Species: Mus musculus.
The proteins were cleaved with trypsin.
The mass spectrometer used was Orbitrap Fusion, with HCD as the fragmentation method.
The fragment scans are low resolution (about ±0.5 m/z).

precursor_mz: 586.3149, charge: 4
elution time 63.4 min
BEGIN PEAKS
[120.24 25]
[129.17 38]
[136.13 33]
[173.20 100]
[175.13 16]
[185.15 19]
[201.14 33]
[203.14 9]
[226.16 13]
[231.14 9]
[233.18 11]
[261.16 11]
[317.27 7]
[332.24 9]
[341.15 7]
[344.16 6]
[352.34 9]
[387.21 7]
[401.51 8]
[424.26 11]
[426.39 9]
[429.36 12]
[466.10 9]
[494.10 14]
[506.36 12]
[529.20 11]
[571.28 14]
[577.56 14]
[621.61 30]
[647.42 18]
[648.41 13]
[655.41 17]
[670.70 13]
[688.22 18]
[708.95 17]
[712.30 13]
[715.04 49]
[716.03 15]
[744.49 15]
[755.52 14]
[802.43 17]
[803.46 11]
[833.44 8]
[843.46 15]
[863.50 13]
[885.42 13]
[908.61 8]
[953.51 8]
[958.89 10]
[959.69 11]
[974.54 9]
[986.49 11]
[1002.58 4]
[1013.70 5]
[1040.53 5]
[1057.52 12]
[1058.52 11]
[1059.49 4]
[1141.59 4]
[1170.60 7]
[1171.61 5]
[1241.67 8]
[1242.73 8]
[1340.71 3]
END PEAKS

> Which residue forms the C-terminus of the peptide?
K, that is, lysine.

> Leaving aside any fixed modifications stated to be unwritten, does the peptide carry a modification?
No modification to report.

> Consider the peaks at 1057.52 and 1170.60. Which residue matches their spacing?
Spacing 113.08 -> leucine or isoleucine (L/I), residue mass 113.08.

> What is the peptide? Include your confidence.
TVPKTVDNFVALATGEKGFGYK (prob. 0.99)

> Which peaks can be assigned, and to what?
mz,ion
571.28,y5
885.42,y8
986.49,y9
494.10,y9²⁺
1057.52,y10
1170.60,y11
1241.67,y12
621.61,y12²⁺
1340.71,y13
744.49,y14²⁺
908.61,y17²⁺
958.89,y18²⁺
715.04,y20³⁺
201.14,b2
426.39,b4
1002.58,b9
129.17,y1-H2O
1040.53,y10-NH3
173.20,a2
974.54,a9
670.70,y13²⁺ or b13-NH3²⁺
120.24,F immonium
136.13,Y immonium
1171.61,y11 isotope
1242.73,y12 isotope

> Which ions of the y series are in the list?
y5, y8, y9, y10, y11, y12, y13, y14, y17, y18 and y20.

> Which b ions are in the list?
b2, b4 and b9.